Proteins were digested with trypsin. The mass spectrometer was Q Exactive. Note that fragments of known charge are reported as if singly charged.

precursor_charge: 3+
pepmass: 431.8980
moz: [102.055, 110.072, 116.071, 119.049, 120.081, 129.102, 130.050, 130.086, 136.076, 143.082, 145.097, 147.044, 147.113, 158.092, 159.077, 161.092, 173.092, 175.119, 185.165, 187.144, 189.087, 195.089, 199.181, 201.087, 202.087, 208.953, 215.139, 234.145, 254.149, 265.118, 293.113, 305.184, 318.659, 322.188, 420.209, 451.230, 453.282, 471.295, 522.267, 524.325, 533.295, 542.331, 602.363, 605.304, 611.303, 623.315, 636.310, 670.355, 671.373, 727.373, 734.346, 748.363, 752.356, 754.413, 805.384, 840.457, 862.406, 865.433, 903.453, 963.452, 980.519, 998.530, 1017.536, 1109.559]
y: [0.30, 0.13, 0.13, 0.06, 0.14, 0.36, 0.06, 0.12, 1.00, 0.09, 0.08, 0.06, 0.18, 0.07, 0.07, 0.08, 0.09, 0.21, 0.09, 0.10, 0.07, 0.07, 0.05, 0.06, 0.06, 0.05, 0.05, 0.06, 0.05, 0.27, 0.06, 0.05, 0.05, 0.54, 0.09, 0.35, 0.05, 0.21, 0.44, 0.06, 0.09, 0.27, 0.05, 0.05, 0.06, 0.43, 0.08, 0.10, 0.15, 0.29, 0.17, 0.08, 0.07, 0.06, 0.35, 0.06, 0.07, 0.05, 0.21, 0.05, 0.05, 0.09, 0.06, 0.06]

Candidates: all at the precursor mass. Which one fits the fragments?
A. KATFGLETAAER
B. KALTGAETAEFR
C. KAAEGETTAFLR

Chosen: B (KALTGAETAEFR).

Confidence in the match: 99%
Peak assignments: 175.119 y1; 322.188 y2; 451.230 y3; 522.267 y4; 623.315 y5; 752.356 y6; 471.295 b5; 542.331 b6; 671.373 b7; 158.092 y1-NH3; 605.304 y5-H2O; 734.346 y6-H2O; 805.384 y7-H2O; 862.406 y8-H2O; 963.452 y9-H2O; 453.282 b5-H2O; 524.325 b6-H2O; 754.413 b8-H2O; 145.097 internal TA-CO; 159.077 internal TG; 173.092 internal TA; 187.144 internal LT-CO; 201.087 internal AE; 215.139 internal LT; 102.055 imm E; 120.081 imm F